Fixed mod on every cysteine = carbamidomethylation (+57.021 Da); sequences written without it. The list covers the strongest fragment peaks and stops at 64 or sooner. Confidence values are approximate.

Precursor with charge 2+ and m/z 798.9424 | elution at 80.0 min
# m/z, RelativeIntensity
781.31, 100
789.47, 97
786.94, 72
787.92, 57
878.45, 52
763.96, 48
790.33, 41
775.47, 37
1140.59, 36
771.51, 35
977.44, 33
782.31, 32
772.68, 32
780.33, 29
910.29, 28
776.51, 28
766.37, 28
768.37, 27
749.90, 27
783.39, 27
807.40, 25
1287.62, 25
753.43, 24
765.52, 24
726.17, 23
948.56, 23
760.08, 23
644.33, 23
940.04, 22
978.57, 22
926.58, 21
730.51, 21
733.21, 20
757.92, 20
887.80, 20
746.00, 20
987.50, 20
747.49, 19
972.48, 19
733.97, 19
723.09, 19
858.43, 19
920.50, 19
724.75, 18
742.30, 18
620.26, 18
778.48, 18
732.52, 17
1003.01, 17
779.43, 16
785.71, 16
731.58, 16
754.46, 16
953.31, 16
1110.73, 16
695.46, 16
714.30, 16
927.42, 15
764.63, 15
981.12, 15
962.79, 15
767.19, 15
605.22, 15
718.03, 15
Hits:
* LPVFYVAYAEGLVR 0.99
Elemental formula: C78H117N17O19 | Calculated mass: 1595.8712 Da | Observed mass: 1595.870 Da | Residues whose order the peaks leave open: L1-V3, A9-R14
Peak labels: 620.26 (b5) | 644.33 (y6) | 807.40 (y7) | 878.45 (y8) | 977.44 (y9) | 978.57 (y9 M+1) | 1140.59 (y10) | 1287.62 (y11)

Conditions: The protease used was trypsin. Method used for fragmentation: CID. MS2 resolution: low (0.5 m/z tolerance).